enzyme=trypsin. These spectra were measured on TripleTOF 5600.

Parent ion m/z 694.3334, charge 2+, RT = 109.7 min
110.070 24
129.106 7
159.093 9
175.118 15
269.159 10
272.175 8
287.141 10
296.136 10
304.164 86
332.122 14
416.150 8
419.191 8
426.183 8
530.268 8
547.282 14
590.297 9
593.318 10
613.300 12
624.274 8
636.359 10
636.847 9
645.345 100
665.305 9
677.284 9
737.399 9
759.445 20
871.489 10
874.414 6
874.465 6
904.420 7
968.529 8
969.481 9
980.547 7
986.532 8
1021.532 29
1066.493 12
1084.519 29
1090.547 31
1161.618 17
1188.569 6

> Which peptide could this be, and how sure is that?
#1 KAS[+79.9663]FDLVKDER [0.99]

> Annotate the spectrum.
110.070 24 ?
129.106 7 ?
159.093 9 ?
175.118 15 y1+
269.159 10 b3-H3PO4+
272.175 8 ?
287.141 10 ?
296.136 10 ?
304.164 86 y2+
332.122 14 ?
416.150 8 ?
419.191 8 y3+
426.183 8 ?
530.268 8 ?
547.282 14 y4+
590.297 9 ?
593.318 10 ?
613.300 12 ?
624.274 8 ?
636.359 10 ?
636.847 9 ?
645.345 100 parent-H3PO4++
665.305 9 ?
677.284 9 ?
737.399 9 ?
759.445 20 y6+
871.489 10 b8-H3PO4+
874.414 6 ?
874.465 6 y7+
904.420 7 ?
968.529 8 ?
969.481 9 b8+
980.547 7 ?
986.532 8 b9-H3PO4+
1021.532 29 y8+
1066.493 12 b9-H2O+
1084.519 29 b9+
1090.547 31 y9-H3PO4+
1161.618 17 ?
1188.569 6 ?

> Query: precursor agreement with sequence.
The calculated m/z equals 694.3345; accordingly, the error equals -1.6 ppm.

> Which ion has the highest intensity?
The ion parent-H3PO4++ accounts for m/z 645.345: the whole peptide after loss of phosphoric acid.

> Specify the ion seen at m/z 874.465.
m/z: 874.465 | Ion: y7+ | Description: the last 7 residues (DLVKDER), charge 1+